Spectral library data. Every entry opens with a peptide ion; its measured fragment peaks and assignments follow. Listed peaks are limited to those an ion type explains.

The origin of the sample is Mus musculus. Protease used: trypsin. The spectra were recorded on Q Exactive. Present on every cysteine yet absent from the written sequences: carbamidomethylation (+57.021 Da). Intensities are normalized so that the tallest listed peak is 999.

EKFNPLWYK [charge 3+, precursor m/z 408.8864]
86.097 999 imm(L/I)
87.056 42 imm(N)
101.108 33 imm(K)
102.055 122 a1
120.081 607 imm(F)
129.103 671 y1-H2O
130.087 331 y1-NH3
136.076 209 imm(Y)
147.113 536 y1
159.092 289 imm(W)
183.150 168 internal PL-CO
211.144 77 internal PL
240.136 183 b2-H2O
258.145 36 b2
262.118 29 internal FN
272.176 26 internal LW-CO
276.171 24 internal KF
292.166 54 y2-H2O
300.173 62 internal LW
310.177 408 y2
322.155 302 internal WY-CO
350.152 56 internal WY
353.701 76 y5²⁺
387.203 119 b3-H2O
397.224 26 internal PLW
405.213 43 b3
479.229 41 y3-NH3
496.256 376 y3
501.246 180 b4-H2O
502.232 133 b4-NH3
519.256 148 b4
598.299 92 b5-H2O
609.340 86 y4
616.310 32 b5
706.395 44 y5
Probability: 0.99

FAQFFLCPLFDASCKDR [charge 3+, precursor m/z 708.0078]
175.119 450 y1
183.149 341 internal PL-CO
191.118 319 a2
211.145 112 internal PL
219.113 392 b2
233.165 71 internal FL-CO
261.162 106 internal FL
267.149 153 internal FF-CO
295.144 413 internal FF
347.172 444 b3
408.230 101 internal FFL
604.794 295 y10²⁺
665.309 169 y5
684.811 266 y11²⁺
736.345 470 y6
851.372 466 y7
998.440 400 y8
1208.574 999 y10
1368.614 307 y11
Probability: 0.99